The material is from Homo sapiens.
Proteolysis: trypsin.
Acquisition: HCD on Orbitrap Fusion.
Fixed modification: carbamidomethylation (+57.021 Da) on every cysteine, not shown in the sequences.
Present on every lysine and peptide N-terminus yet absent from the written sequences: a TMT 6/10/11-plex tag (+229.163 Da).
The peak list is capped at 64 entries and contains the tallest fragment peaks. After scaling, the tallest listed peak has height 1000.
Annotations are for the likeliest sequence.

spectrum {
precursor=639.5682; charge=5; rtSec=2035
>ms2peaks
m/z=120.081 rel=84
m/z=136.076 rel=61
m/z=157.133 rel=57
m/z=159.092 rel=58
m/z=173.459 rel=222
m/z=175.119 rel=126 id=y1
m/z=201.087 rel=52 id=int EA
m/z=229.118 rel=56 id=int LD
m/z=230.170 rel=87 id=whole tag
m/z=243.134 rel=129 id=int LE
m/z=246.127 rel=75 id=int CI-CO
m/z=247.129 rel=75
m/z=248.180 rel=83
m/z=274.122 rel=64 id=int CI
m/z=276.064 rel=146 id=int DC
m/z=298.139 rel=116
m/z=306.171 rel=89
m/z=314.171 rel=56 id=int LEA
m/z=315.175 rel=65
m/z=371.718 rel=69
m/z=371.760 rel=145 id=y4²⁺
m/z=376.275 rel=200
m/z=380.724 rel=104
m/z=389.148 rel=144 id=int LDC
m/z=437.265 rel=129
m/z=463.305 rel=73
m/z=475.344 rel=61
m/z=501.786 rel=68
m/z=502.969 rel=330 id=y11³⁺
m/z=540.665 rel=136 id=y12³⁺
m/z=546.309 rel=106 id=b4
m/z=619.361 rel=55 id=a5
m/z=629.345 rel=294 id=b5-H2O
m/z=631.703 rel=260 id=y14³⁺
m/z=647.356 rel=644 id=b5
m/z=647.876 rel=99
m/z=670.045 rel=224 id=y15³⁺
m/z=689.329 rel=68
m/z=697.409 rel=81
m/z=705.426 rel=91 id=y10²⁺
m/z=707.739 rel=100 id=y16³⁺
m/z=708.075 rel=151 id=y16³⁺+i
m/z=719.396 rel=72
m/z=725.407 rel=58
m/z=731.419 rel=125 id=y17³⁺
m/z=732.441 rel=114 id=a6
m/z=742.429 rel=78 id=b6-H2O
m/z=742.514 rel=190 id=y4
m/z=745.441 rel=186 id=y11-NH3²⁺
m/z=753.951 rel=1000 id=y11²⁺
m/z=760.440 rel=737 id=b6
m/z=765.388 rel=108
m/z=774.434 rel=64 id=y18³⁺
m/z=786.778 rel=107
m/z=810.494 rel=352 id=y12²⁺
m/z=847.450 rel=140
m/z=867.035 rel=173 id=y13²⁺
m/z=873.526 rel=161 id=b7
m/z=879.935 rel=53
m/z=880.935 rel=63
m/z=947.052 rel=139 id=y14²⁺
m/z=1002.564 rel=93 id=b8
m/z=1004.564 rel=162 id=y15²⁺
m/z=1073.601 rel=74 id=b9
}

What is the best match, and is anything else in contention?
ASGTTLLEALDCILPPTRPTDKPLR
Confidence: firm, 99%

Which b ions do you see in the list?
b4, b5, b6, b7, b8 and b9.

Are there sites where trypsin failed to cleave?
Missed cleavages: none.

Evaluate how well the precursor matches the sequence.
Referenced to the computed m/z of 639.5662, the error is +3.1 ppm.